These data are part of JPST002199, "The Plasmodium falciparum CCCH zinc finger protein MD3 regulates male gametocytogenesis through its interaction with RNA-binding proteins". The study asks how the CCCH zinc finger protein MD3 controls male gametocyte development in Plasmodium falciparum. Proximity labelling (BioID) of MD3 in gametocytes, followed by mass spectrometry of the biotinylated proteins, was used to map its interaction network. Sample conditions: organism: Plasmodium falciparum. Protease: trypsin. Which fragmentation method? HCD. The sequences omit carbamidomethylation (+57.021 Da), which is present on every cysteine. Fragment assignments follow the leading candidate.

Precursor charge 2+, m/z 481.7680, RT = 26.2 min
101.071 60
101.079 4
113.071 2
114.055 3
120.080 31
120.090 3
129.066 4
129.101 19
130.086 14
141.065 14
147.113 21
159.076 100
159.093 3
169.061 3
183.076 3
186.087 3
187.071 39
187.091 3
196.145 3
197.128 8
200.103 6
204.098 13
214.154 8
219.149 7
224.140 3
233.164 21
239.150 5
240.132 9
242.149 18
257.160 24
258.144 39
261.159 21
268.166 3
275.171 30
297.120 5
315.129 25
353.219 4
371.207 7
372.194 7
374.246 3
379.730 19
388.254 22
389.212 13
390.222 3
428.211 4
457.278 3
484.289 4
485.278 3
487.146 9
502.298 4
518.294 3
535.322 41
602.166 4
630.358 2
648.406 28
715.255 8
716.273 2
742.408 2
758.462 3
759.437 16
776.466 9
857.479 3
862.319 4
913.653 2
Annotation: Imm-Q 101.071, Imm-F 120.080, y(1)-H2O 129.101, y(1)-NH3 130.086, y(1) 147.113, a(2) 159.076, b(2)-H2O 169.061, b(2) 187.071, int. AQ 200.103, int. QI-CO 214.154, int. IF-CO 233.164, int. QI 242.149, y(2)-H2O 257.160, y(2)-NH3 258.144, int. IF 261.159, y(4)++ 268.166, y(2) 275.171, b(3)-H2O 297.120, b(3) 315.129, int. IFI 374.246, y(3) 388.254, b(4) 428.211, int. QIFI 502.298, y(4)-NH3 518.294, y(4) 535.322, y(5) 648.406, y(6)-NH3 759.437, y(6) 776.466
Proposed peptide: DAQIFIQK
Confidence: medium
Other contenders: DAQLFIQK (very low)
Observed mass: 961.521 Da